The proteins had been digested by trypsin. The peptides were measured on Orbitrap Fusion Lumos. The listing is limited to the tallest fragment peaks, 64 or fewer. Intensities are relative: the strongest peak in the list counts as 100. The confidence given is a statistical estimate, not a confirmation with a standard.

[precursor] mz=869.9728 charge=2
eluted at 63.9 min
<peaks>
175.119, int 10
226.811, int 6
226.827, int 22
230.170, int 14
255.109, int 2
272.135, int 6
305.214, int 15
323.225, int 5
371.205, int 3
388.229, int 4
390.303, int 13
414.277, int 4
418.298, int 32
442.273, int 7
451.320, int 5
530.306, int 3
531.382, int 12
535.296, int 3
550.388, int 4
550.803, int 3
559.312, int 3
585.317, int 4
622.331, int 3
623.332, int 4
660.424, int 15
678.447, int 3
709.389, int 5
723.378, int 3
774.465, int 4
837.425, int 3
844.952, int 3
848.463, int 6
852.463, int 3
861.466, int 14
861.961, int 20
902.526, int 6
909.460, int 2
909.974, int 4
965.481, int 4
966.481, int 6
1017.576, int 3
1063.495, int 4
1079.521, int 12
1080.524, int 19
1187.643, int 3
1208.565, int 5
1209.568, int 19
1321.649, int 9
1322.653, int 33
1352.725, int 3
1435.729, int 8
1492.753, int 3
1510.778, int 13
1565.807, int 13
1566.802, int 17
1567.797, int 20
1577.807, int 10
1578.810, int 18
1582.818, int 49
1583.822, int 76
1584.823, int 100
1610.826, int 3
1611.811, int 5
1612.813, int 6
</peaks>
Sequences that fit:
- (tmtpro)-LLENGANTSFVNR: 99%
PTMs: a TMTpro tag on the N-terminus; Precursor error: -1.4 ppm; Intensity explained: 27%; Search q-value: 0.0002; Stretches of unproven order: G5-A6, V11-N12
Fragment assignments:
<peaks>
175.119, int 10 "y1"
226.811, int 6 "unassigned"
226.827, int 22 "unassigned"
230.170, int 14 "unassigned"
255.109, int 2 "unassigned"
272.135, int 6 "y2-NH3"
305.214, int 15 "intact tag"
323.225, int 5 "unassigned"
371.205, int 3 "y3-NH3"
388.229, int 4 "y3"
390.303, int 13 "a1"
414.277, int 4 "unassigned"
418.298, int 32 "b1"
442.273, int 7 "unassigned"
451.320, int 5 "unassigned"
530.306, int 3 "unassigned"
531.382, int 12 "b2"
535.296, int 3 "y4"
550.388, int 4 "unassigned"
550.803, int 3 "unassigned"
559.312, int 3 "unassigned"
585.317, int 4 "unassigned"
622.331, int 3 "y5"
623.332, int 4 "unassigned"
660.424, int 15 "b3"
678.447, int 3 "unassigned"
709.389, int 5 "unassigned"
723.378, int 3 "y6"
774.465, int 4 "b4"
837.425, int 3 "y7"
844.952, int 3 "unassigned"
848.463, int 6 "unassigned"
852.463, int 3 "unassigned"
861.466, int 14 "parent-NH3(2+)"
861.961, int 20 "parent-NH3(2+) 13C"
902.526, int 6 "b6"
909.460, int 2 "unassigned"
909.974, int 4 "unassigned"
965.481, int 4 "y9"
966.481, int 6 "unassigned"
1017.576, int 3 "unassigned"
1063.495, int 4 "unassigned"
1079.521, int 12 "y10"
1080.524, int 19 "unassigned"
1187.643, int 3 "unassigned"
1208.565, int 5 "y11"
1209.568, int 19 "unassigned"
1321.649, int 9 "y12"
1322.653, int 33 "unassigned"
1352.725, int 3 "unassigned"
1435.729, int 8 "unassigned"
1492.753, int 3 "unassigned"
1510.778, int 13 "unassigned"
1565.807, int 13 "unassigned"
1566.802, int 17 "unassigned"
1567.797, int 20 "unassigned"
1577.807, int 10 "unassigned"
1578.810, int 18 "unassigned"
1582.818, int 49 "unassigned"
1583.822, int 76 "unassigned"
1584.823, int 100 "unassigned"
1610.826, int 3 "unassigned"
1611.811, int 5 "unassigned"
1612.813, int 6 "unassigned"
</peaks>